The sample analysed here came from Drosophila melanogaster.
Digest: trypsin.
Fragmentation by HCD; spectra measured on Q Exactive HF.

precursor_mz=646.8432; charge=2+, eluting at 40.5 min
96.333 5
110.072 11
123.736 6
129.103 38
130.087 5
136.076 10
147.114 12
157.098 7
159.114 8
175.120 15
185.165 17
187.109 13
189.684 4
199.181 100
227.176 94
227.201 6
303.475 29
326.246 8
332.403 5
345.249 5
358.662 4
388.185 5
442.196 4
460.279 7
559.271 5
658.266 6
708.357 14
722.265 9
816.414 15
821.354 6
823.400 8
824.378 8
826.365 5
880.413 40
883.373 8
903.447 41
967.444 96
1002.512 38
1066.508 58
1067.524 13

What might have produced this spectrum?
{"LLVSGDTM(ox)DVVK": "99%"}

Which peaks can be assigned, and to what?
129.103: y1-H2O
130.087: y1-NH3
147.114: y1
159.114: int. VS-CO
187.109: int. VS
199.181: a2
227.176: b2
326.246: b3
345.249: y3
460.279: y4
708.357: y6
816.414: y8-CH4SO
823.400: y7
880.413: y8
903.447: y9-CH4SO
967.444: y9
1002.512: y10-CH4SO
1066.508: y10

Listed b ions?
b2 and b3.

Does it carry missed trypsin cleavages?
There are none.

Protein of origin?
AP-2 complex subunit alpha (AP-2alpha, P91926), residues 153 to 164; it is shared, with other genes numbering 1.